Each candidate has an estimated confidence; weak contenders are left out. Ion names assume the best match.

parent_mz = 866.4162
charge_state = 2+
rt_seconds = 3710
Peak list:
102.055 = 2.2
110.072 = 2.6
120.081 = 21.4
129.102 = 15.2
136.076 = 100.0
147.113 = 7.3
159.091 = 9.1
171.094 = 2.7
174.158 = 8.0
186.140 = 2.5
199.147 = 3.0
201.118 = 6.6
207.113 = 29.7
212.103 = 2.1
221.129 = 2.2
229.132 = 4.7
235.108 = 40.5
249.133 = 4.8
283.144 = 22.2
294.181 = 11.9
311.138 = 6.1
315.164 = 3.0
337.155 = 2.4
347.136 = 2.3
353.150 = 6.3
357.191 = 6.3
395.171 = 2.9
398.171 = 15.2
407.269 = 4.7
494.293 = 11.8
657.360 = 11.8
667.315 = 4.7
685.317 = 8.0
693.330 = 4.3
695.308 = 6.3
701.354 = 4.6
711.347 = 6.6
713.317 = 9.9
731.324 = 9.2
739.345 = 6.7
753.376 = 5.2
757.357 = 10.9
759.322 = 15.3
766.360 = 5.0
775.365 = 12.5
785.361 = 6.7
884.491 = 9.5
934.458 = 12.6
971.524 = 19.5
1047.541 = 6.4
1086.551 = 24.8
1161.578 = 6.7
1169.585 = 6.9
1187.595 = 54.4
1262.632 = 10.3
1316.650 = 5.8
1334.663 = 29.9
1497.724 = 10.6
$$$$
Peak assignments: 147.113 y1, 294.181 y2, 407.269 y3, 494.293 y4, 657.360 y5, 884.491 y7, 971.524 y8, 1086.551 y9, 1187.595 y10, 1334.663 y11, 1497.724 y12, 235.108 b2, 398.171 b3, 129.102 y1-18, 1169.585 y10-18, 1316.650 y11-18, 207.113 a2, 283.144 internal YF-28, 311.138 internal YF, 315.164 internal SLN, 120.081 immonium F, 136.076 immonium Y
First choice: YAYFTDSLNYSIFK [0.99]
Molecular formula: C84H114N16O24 | Theoretical neutral mass: 1730.8192 Da | Precursor error: -0.8 ppm | Cleavages seen: 11 of 13 | Measured neutral mass: 1730.818 Da | Residues the ladder does not order: Y1-A2, L8-N9

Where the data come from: The enzyme used for digestion was trypsin.